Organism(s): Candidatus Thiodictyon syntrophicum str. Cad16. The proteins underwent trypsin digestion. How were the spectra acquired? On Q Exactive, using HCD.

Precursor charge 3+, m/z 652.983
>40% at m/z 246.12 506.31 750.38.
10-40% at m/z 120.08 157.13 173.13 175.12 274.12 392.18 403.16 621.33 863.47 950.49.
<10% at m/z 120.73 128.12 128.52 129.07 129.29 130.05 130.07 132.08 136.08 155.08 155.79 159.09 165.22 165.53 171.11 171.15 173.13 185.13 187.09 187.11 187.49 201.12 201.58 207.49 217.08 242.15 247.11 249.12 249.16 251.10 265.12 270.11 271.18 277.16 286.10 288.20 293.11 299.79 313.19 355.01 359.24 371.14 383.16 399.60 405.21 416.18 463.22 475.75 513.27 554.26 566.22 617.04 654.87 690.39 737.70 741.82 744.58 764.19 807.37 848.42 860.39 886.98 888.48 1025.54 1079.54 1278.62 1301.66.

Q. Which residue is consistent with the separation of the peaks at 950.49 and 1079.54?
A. That is a gap of 129.05, so it matches glutamate (E) (residue mass 129.04).

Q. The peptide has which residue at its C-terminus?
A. Arginine [R].

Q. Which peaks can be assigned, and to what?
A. 750.38 (y6) | 506.31 (y4) | 246.12 (a2) | 950.49 (y8) | 621.33 (y5) | 274.12 (b2) | 157.13 (int. AL-CO) | 173.13 (int. SI-CO) | 175.12 (y1) | 863.47 (y7) | 403.16 (b3) | 120.08 (immonium F) | 1079.54 (y9) | 159.09 (immonium W) | 463.22 (int. EYLG) | 288.20 (y2) | 807.37 (b7) | 271.18 (y2-NH3) | 359.24 (y3) | 293.11 (int. EY) | 265.12 (int. EY-CO) | 1278.62 (y12) | 136.08 (immonium Y) | 201.12 (int. SI) | 860.39 (b8-H2O) | 249.16 (int. YL-CO) | 566.22 (b4) | 277.16 (int. YL) | 405.21 (int. YLGA) | 313.19 (int. LGAA) | 185.13 (int. AL) | 242.15 (int. LGA) | 475.75 (y8 2+) | 217.08 (int. ES) | 171.11 (int. LG) | 129.07 (int. GA)

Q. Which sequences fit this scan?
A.
1. SWEYLGAAESIEDFALR	0.99

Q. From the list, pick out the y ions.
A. y1, y2, y3, y4, y5, y6, y7, y8, y9 and y12.

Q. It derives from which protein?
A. Uncharacterized protein (THSYN_31060, A0A2K8UIL8), residues 15 to 31.

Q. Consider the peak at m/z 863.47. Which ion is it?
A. The annotation at m/z 863.47 is y7, which stands for the last 7 residues (IEDFALR), charge 1+.